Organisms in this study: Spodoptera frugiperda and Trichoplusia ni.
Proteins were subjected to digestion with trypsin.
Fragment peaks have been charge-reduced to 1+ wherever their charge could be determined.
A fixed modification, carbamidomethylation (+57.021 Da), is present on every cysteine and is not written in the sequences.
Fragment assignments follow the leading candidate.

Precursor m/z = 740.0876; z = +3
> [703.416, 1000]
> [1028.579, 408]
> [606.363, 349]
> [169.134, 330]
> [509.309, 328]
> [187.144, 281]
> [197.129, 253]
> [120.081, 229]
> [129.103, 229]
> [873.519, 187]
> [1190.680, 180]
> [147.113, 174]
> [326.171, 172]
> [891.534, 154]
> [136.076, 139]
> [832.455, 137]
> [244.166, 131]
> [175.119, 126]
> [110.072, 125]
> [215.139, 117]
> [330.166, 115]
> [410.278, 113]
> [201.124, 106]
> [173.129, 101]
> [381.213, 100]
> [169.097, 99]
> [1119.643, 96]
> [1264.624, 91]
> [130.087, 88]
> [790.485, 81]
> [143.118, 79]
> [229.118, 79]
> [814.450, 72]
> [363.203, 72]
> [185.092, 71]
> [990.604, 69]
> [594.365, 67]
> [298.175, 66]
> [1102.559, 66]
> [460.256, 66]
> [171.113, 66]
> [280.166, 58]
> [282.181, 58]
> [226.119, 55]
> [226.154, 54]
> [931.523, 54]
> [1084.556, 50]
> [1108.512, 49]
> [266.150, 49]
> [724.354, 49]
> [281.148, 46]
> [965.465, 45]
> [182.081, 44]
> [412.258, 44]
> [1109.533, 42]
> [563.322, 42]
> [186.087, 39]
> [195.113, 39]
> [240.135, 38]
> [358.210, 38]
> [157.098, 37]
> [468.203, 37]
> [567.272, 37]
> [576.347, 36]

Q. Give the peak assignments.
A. 129.103: y1-H2O+ | 130.087: y1-NH3+ | 147.113: y1+ | 157.098: internal PS-CO | 169.097: internal PA | 173.129: internal VT-CO | 185.092: internal PS | 195.113: internal PP | 197.129: b4-NH3++ | 201.124: internal VT | 226.154: b2+ | 229.118: internal VE | 244.166: y2+ | 266.150: internal PPA | 280.166: b3-NH3+ | 282.181: internal PAL | 298.175: y3-NH3+ | 326.171: internal PVE | 330.166: internal TVE | 363.203: internal PPPA | 381.213: internal PSPV | 410.278: b4+ | 412.258: y4+ | 460.256: internal PPPPA | 509.309: y5+ | 563.322: internal PALPSP | 576.347: b6-H2O+ | 594.365: b6+ | 606.363: y6+ | 703.416: y7+ | 790.485: b8+ | 814.450: y8-H2O+ | 832.455: y8+ | 873.519: b9-H2O+ | 891.534: b9+ | 931.523: y9+ | 990.604: b10+ | 1028.579: y10+ | 1119.643: b11+ | 1190.680: b12+

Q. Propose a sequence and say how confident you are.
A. KPALPSPVTVEAPVEPPPPAPK (very strong, 99%)

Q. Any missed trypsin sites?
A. No missed cleavages.

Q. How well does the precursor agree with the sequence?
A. By calculation the m/z is 740.0876, which means an error of 0.0 ppm.

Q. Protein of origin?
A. Ubiquitin carboxyl-terminal hydrolase (LOC118271677, A0A9R0DNA6, Spodoptera frugiperda), residues 722 to 743; it is shared, with other genes numbering 1.

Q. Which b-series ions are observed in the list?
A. b2, b4, b6, b8, b9, b10, b11 and b12.